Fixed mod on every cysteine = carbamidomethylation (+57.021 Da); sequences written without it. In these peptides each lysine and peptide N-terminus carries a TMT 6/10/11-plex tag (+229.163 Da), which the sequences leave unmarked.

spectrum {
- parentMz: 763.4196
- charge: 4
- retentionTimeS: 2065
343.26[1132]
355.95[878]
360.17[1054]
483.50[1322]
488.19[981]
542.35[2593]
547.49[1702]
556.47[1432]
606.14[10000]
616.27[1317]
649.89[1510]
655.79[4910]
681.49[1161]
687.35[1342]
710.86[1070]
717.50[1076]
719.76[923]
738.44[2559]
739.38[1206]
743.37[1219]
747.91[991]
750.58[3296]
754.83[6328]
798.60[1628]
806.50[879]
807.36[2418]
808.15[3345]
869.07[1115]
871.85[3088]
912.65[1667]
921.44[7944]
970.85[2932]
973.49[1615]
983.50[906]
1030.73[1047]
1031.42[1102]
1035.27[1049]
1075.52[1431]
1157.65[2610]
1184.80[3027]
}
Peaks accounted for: 360.17 [y3], 488.19 [y4], 616.27 [y5], 687.35 [y6], 973.49 [y9], 807.36 [y15^2+], 871.85 [y16^2+], 921.44 [y17^2+], 970.85 [y18^2+], 343.26 [b1], 542.35 [b3], 738.44 [b5], 556.47 [b9^2+], 606.14 [b10^2+], 747.91 [b13^2+], 798.60 [y15-H2O^2+], 1030.73 [b18-H2O^2+], 983.50 [b8 or b17^2+], 739.38 [b5 isotope]
Proposed sequence: LAQPVSGTQVVQGQIQTLATNAQQGQR
Chance of being right: 0.99
Modified residues: only the fixed ones | Elemental formula: C126[13C]4H221N40[15N]O43 | Precursor error: +0.7 ppm | Protein match: Nuclear transcription factor Y subunit gamma (NFYC, Q13952) | Organism: Homo sapiens | Precursor neutral mass: 3049.649 Da

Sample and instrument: The sample was obtained from Homo sapiens. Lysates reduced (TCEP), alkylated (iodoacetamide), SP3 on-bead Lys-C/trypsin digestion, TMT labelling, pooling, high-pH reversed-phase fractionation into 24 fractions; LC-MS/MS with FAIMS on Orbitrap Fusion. Conditions of this sample: material: cell line lysate. Protein digestion was performed with trypsin. Fragmentation: CID; instrument: Orbitrap Fusion. MS2 resolution: low (0.5 m/z tolerance).